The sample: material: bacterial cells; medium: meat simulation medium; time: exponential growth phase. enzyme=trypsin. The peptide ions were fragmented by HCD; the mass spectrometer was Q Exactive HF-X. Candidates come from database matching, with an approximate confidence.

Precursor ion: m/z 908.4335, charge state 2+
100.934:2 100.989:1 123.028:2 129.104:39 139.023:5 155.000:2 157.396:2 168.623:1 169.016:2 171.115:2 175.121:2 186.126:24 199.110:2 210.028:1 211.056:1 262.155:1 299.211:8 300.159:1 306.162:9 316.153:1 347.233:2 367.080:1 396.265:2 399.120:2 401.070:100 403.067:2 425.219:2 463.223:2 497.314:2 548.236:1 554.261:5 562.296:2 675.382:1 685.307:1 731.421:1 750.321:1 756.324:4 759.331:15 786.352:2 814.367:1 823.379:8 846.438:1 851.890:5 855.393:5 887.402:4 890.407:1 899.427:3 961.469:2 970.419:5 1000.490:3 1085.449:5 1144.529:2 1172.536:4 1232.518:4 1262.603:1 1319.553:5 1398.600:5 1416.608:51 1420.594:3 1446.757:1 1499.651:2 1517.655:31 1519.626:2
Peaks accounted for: 171.12: b2, 175.12: y1, 262.16: y2, 299.21: b3, 396.27: b4, 425.22: y3, 497.31: b5, 554.26: y4, 731.42: b7, 750.32: y13-H2O++, 756.32: y6, 759.33: y13++, 814.37: y14-H2O++, 823.38: y14++, 846.44: b8, 851.89: y15++, 855.39: y7, 899.43: prec-H2O++, 961.47: b9, 970.42: y8, 1085.45: y9, 1232.52: y10, 1262.60: b12, 1319.55: y11, 1420.59: y12, 1499.65: y13-H2O, 1517.66: y13
Peptide call: IGKPTSFDDVSDEYSR
Confidence: 0.99
Other possibilities: none
Modifications: none
Elemental formula: C78H118N20O30
Error: +11.1 ppm
Bond coverage: 14 of 15
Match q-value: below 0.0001
Species: Leuconostoc gelidum
Order not shown by the fragments: S11-D12